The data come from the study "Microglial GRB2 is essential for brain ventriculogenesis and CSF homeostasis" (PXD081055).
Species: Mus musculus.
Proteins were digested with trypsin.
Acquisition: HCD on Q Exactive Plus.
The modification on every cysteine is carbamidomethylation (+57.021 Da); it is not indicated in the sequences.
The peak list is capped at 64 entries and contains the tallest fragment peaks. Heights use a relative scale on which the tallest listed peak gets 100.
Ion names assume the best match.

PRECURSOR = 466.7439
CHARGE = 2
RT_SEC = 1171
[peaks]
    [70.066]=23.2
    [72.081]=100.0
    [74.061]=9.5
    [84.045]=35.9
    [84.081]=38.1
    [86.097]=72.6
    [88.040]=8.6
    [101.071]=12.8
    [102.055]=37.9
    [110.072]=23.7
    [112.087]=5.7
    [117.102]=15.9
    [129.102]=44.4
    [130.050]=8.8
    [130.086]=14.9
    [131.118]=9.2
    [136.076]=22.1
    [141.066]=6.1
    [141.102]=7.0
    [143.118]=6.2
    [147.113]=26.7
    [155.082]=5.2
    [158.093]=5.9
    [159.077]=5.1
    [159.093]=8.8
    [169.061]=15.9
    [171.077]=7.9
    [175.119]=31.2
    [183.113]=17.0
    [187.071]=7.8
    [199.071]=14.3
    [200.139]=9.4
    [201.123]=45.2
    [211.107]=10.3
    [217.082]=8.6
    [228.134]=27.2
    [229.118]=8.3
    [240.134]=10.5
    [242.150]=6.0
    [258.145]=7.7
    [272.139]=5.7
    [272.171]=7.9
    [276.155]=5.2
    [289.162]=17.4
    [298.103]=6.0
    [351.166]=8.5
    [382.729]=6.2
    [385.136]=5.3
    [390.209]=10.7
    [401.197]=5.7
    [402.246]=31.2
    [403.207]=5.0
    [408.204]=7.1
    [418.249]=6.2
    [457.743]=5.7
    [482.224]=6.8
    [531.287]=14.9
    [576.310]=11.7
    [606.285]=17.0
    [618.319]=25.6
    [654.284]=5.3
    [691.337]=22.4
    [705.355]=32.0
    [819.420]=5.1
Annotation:
  175.119 y1 +R
  289.162 y2 +N
  390.209 y3 +T
  606.285 y5 +TD
  705.355 y6 +V
  228.134 b2 +VQ
  158.093 y1-NH3
  408.204 y7-H2O++
  211.107 b2-NH3
  200.139 a2
  457.743 precursor-H2O++
  72.081 imm(V)
  74.061 imm(T)
  84.045 imm(Q-NH3)
  88.040 imm(D)
  101.071 imm(Q)
  112.087 imm(R-NH3)
Peptide: VQVTDTNR, probability 0.98
Mods: none; Calculated mass: 931.4723 Da; Mass error: +1.0 ppm; Bonds covered: 5 of 7; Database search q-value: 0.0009